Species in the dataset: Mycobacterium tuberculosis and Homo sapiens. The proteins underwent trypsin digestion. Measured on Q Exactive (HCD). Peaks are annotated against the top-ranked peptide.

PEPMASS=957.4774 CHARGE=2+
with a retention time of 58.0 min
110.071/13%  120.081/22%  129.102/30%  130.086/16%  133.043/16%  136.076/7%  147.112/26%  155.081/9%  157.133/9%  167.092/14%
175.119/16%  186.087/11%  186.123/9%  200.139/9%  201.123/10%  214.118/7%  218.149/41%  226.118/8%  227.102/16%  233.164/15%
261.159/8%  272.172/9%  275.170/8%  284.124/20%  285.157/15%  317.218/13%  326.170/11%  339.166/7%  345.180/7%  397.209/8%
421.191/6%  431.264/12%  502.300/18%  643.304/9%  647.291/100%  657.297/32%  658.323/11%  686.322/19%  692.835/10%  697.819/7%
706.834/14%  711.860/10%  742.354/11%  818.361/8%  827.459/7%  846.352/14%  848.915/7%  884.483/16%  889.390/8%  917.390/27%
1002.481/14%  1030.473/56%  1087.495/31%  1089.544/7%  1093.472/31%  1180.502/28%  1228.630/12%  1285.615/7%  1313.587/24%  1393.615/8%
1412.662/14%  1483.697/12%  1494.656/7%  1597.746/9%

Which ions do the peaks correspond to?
{"y1": 147.11, "y2": 218.15, "y3": 317.22, "y4": 431.26, "y5": 502.30, "y8": 827.46, "y9": 884.48, "y12": 1228.63, "y13++": 711.86, "b4": 345.18, "b6": 686.32, "b7": 846.35, "b8": 917.39, "b9": 1030.47, "b10": 1087.50, "b12": 1313.59, "b12++": 657.30, "b13": 1412.66, "b13++": 706.83, "b14": 1483.70, "b14++": 742.35, "b15": 1597.75, "b16++": 848.92, "y1-H2O": 129.10, "y1-NH3": 130.09, "y2-H2O": 200.14, "y2-NH3": 201.12, "b3-H2O": 226.12, "b13-H2O++": 697.82, "a7": 818.36, "a9": 1002.48, "int. GP": 155.08, "int. AN": 186.09, "int. NV-CO": 186.12, "int. NV": 214.12, "int. PE": 227.10, "int. GPE": 284.12, "int. VAN": 285.16, "int. PEV": 326.17, "int. LGPE": 397.21, "imm H": 110.07, "imm F": 120.08, "imm C(cam)": 133.04}

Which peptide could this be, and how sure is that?
GSVTFH(cam)C(cam)ALGPEVANVAK - 90%

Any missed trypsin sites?
Missed cleavages: none.

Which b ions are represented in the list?
b4, b6, b7, b8, b9, b10, b12, b13, b14, b15 and b16.

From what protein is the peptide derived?
Polymeric immunoglobulin receptor (PIGR, P01833, Homo sapiens), residues 251 to 268.

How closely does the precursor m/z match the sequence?
The error is -3.3 ppm, given a calculated m/z of 957.4805.